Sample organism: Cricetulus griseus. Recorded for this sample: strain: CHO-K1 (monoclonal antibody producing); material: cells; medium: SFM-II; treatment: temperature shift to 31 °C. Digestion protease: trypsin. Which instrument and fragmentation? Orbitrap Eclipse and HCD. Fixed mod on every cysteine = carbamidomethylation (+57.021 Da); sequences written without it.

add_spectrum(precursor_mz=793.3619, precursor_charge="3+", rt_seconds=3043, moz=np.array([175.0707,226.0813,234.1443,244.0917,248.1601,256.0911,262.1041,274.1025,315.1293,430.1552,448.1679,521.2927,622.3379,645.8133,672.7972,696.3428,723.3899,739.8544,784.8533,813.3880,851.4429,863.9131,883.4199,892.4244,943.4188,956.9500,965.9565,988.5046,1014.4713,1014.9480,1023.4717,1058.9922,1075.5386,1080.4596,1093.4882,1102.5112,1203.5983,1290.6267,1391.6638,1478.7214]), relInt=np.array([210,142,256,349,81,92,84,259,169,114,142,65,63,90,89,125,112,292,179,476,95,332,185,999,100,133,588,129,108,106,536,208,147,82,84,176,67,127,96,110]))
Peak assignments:
- y2 +SK, 234.1443
- y5 +STV, 521.2927
- y6 +T, 622.3379
- y7 +T, 723.3899
- y8 +Q, 851.4429
- y9 +H, 988.5046
- y10 +S, 1075.5386
- y11 +Q, 1203.5983
- y12 +S, 1290.6267
- y12++, 645.8133
- y13 +T, 1391.6638
- y13++, 696.3428
- y14 +S, 1478.7214
- y14++, 739.8544
- y15++ +F, 813.3880
- y16++ +T, 863.9131
- y17++ +G, 892.4244
- y18++ +F, 965.9565
- y19++ +D, 1023.4717
- y20++ +A, 1058.9922
- y21++ +S, 1102.5112
- b2 +SS, 175.0707
- b3 +S, 262.1041
- b5 +AD, 448.1679
- y17-H2O++, 883.4199
- y18-H2O++, 956.9500
- y19-H2O++, 1014.4713
- y19-NH3++, 1014.9480
- y21-H2O++, 1093.4882
- b3-H2O, 244.0917
- b4-H2O, 315.1293
- b5-H2O, 430.1552
- int SAD-H2O, 256.0911
- int SAD, 274.1025
Likeliest peptide: SSSADFGTFSTSQSHQTTSTVSK
Chance of being right: 0.99
Mods: none | Theoretical neutral mass: 2377.0670 Da | Mass error: -1.3 ppm | Intensity explained: 91% | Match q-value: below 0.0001 | Neutral mass: 2377.064 Da | Residues the ladder does not order: S19-V21, S22-K23